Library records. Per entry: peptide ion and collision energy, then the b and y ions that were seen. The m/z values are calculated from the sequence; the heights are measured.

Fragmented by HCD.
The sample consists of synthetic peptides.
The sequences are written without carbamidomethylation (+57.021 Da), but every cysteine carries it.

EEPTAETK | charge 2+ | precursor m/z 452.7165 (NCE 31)
147.113 | 43 y1 / 248.160 | 42 y2 / 323.674 | 100 y6^2 / 549.288 | 48 y5 / 646.341 | 57 y6

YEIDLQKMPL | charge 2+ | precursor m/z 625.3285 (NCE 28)
132.102 | 13 y1 / 229.155 | 100 y2 / 293.113 | 54 b2 / 360.195 | 6 y3 / 488.290 | 11 y4 / 521.224 | 9 b4 / 634.308 | 7 b5 / 762.367 | 11 b6 /
844.460 | 12 y7 / 957.544 | 19 y8 / 1021.502 | 55 b8

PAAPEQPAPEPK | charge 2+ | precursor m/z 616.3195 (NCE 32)
147.113 | 11 y1 / 169.097 | 88 b2 / 240.134 | 79 b3 / 244.166 | 54 y2 / 466.230 | 3 b5 / 470.261 | 26 y4 / 496.756 | 41 y9^2 / 532.275 | 21 y10^2 /
541.298 | 3 y5 / 594.288 | 12 b6 / 638.351 | 51 y6 / 762.378 | 6 b8 / 766.409 | 8 y7 / 895.452 | 9 y8 / 988.473 | 7 b10 / 992.505 | 100 y9 /
1063.542 | 30 y10 / 1134.579 | 17 y11

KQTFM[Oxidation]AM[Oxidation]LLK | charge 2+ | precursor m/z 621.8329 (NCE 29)
147.113 | 100 y1 / 257.161 | 35 b2 / 260.197 | 37 y2 / 373.281 | 12 y3 / 435.696 | 10 b7^2 / 548.780 | 24 b9^2 / 885.457 | 12 y7 / 983.469 | 25 b8 /
986.505 | 73 y8 / 1096.553 | 30 b9 / 1114.563 | 24 y9

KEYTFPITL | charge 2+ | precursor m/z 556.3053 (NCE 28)
132.102 | 25 y1 / 233.150 | 100 y2 / 258.145 | 3 b2 / 335.166 | 2 b5^2 / 346.234 | 1 y3 / 383.692 | 18 b6^2 / 421.208 | 4 b3 / 440.234 | 1 b7^2 /
443.286 | 17 y4 / 490.758 | 15 b8^2 / 522.256 | 6 b4 / 590.355 | 3 y5 / 669.324 | 81 b5 / 766.377 | 8 b6 / 879.461 | 80 b7 / 980.509 | 18 b8

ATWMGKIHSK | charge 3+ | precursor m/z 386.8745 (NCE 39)
147.113 | 22 y1 / 173.092 | 22 b2 / 186.106 | 2 y3^2 / 234.145 | 50 y2 / 306.695 | 2 y5^2 / 335.206 | 5 y6^2 / 371.204 | 100 y3 / 400.726 | 5 y7^2 /
484.288 | 30 y4 / 612.383 | 6 y5 / 669.404 | 43 y6 / 800.445 | 20 y7

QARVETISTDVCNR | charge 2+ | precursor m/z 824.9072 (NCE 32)
175.119 | 22 y1 / 356.204 | 8 b3 / 449.193 | 12 y3 / 548.261 | 100 y4 / 584.315 | 17 b5 / 663.288 | 10 y5 / 725.359 | 12 y12^2 / 760.878 | 10 y13^2 /
851.368 | 24 y7 / 964.452 | 8 y8 / 1065.499 | 35 y9 / 1101.553 | 88 b10 / 1194.542 | 14 y10 / 1200.622 | 16 b11 / 1293.610 | 18 y11

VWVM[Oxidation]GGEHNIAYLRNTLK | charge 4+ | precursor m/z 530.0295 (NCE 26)
147.113 | 5 y1 / 260.197 | 1 y2 / 286.155 | 28 b2 / 385.223 | 2 b3 / 448.258 | 1 y11^3 / 489.790 | 1 y8^2 / 510.279 | 1 y13^3 / 529.286 | 6 y14^3 /
546.332 | 1 y9^2 / 578.298 | 32 y15^3 / 603.354 | 3 y10^2 / 611.321 | 100 y16^3 / 671.883 | 4 y11^2 / 673.347 | 35 y17^3 / 736.404 | 1 y12^2 / 764.915 | 2 y13^2 /
793.426 | 26 y14^2 / 866.944 | 15 y15^2 / 907.536 | 1 y7 / 916.478 | 1 y16^2 / 929.457 | 1 b16^2 / 978.573 | 2 y8

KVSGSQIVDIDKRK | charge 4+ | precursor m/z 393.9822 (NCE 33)
147.113 | 17 y1 / 216.158 | 11 y3^2 / 228.171 | 10 b2 / 273.672 | 6 y4^2 / 291.843 | 1 y7^3 / 303.214 | 36 y2 / 315.203 | 7 b3 / 329.538 | 1 y8^3 /
330.214 | 50 y5^2 / 372.224 | 26 b4 / 387.727 | 82 y6^2 / 400.237 | 1 b8^2 / 420.242 | 1 y11^3 / 431.309 | 71 y3 / 437.261 | 100 y7^2 / 459.256 | 18 b5 /
493.803 | 27 y8^2 / 546.336 | 47 y4 / 557.833 | 1 y9^2 / 587.315 | 19 b6 / 659.420 | 21 y5 / 700.399 | 2 b7 / 774.447 | 46 y6 / 873.515 | 10 y7

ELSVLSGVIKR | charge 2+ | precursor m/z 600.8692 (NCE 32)
175.119 | 28 y1 / 243.134 | 25 b2 / 330.166 | 22 b3 / 386.756 | 20 y7^2 / 436.290 | 18 y8^2 / 479.806 | 32 y9^2 / 572.388 | 23 y5 / 659.420 | 92 y6 /
772.504 | 100 y7 / 871.572 | 17 y8 / 958.604 | 60 y9

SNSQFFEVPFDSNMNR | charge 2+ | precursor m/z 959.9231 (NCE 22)
175.119 | 1 y1 / 202.082 | 2 b2 / 289.114 | 1 b3 / 289.162 | 1 y2 / 417.173 | 4 b4 / 420.202 | 1 y3 / 534.245 | 1 y4 / 564.241 | 9 b5 /
621.277 | 4 y5 / 711.310 | 4 b6 / 736.304 | 3 y6 / 815.870 | 1 y13^2 / 840.352 | 8 b7 / 859.386 | 3 y14^2 / 883.373 | 2 y7 / 939.421 | 27 b8 /
980.425 | 100 y8 / 1079.494 | 15 y9 / 1183.542 | 1 b10 / 1208.536 | 11 y10 / 1355.605 | 8 y11 / 1502.673 | 3 y12